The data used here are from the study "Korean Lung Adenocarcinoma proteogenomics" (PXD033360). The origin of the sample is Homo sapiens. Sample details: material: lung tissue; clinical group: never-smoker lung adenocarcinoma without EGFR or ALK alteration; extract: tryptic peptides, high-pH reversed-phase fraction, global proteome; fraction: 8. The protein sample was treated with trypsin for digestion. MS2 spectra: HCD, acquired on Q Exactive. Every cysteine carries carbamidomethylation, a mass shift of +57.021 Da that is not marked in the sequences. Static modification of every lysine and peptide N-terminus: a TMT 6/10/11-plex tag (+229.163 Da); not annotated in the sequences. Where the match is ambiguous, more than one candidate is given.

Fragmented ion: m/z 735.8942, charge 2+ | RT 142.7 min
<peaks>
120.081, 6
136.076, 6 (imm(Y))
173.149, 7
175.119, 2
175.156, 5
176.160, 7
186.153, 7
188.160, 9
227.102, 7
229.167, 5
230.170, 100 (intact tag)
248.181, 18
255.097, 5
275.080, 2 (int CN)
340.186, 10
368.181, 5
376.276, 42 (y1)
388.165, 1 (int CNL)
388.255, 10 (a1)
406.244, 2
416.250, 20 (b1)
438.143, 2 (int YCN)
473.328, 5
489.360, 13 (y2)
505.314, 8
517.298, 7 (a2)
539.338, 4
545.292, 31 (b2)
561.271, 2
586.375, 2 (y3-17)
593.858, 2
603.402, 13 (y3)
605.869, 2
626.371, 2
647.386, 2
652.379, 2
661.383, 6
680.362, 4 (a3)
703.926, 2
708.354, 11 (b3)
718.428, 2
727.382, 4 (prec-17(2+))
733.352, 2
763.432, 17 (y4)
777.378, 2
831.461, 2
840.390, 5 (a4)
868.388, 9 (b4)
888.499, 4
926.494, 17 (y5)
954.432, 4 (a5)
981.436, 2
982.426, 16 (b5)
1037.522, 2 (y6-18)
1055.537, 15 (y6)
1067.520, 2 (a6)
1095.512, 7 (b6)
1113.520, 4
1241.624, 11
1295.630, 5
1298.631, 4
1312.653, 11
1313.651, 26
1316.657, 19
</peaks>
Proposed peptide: WEYCNLK
How sure: secure, 99%
Could also be: none close
Chemical formula: C62[13C]8H105N13[15N]2O17S | Mass error: -0.3 ppm | Share of listed intensity explained: 62% | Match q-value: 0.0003 | Source protein: Plasminogen (PLG, P00747) | Residues whose order the peaks leave open: none